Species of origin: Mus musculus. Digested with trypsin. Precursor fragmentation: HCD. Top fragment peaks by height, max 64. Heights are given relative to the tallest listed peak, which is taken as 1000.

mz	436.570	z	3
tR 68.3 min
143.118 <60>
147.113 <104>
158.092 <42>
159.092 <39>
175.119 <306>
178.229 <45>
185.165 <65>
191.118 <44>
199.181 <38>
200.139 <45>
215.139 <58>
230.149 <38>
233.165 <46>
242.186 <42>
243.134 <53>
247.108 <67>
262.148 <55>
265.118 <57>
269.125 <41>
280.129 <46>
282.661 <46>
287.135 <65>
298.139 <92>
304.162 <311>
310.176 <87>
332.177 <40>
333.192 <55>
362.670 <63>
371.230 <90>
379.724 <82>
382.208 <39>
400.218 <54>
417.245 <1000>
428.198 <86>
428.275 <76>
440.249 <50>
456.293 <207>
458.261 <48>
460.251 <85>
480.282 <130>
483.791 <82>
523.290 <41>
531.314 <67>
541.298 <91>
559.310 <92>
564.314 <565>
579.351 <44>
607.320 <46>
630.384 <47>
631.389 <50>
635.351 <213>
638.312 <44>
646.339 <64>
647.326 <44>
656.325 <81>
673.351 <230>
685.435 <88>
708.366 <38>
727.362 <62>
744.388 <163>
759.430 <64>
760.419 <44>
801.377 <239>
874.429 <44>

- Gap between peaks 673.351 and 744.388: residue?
  Delta = 71.037; match: alanine (A) (residue mass 71.037).

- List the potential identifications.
  KLESTNAFLER (0.99)

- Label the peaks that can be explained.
  158.09 y1-NH3; 175.12 y1; 215.14 internal LE-CO; 242.19 b2; 243.13 internal LE; 282.66 y4(2+); 287.14 y2-NH3; 304.16 y2; 371.23 b3; 400.22 y3-NH3; 417.25 y3; 440.25 b4-H2O; 458.26 b4; 531.31 a5; 541.30 b5-H2O; 559.31 b5; 564.31 y4; 635.35 y5; 656.33 b6-NH3; 673.35 b6; 727.36 b7-NH3; 744.39 b7; 874.43 b8-NH3

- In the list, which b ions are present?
  b2, b3, b4, b5, b6 and b7.

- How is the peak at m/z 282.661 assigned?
  At m/z 282.661: y4(2+), corresponding to the last 4 residues (FLER), charge 2+.

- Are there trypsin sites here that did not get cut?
  Cleavage did not occur after K1; the total is 1.